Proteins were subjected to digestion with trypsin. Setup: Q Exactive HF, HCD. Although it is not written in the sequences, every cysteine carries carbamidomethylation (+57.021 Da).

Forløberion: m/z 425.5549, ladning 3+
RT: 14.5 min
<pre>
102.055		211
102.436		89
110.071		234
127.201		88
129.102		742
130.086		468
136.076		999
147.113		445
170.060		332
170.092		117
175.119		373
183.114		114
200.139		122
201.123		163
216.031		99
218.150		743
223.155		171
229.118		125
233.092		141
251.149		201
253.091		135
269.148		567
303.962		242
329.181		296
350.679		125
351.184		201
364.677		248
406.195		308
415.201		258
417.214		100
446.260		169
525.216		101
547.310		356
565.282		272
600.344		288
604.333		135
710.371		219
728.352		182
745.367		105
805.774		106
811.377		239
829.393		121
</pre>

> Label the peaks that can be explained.
102.06: immonium E
110.07: immonium H
129.10: y1-H2O
130.09: y1-NH3
136.08: immonium Y
147.11: y1
200.14: y2-H2O
201.12: y2-NH3
218.15: y2
229.12: int VE
253.09: b2
329.18: y3-H2O
364.68: b6(2+)
406.20: b7-H2O(2+)
415.20: b7(2+)
446.26: y4
547.31: y5
565.28: b5
710.37: y6
728.35: b6
811.38: b7-H2O
829.39: b7

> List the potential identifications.
DHRGVYTVEAK, 99%

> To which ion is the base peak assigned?
The peak at m/z 136.076 is the ion immonium Y, which here means the immonium ion of tyrosine.

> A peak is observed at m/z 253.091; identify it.
The peak at m/z 253.091 is b2: the first 2 residues (DH), charge 1+.

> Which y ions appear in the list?
y1, y2, y4, y5 and y6.

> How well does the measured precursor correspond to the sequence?
The error is +1.1 ppm, given a calculated m/z of 425.5544.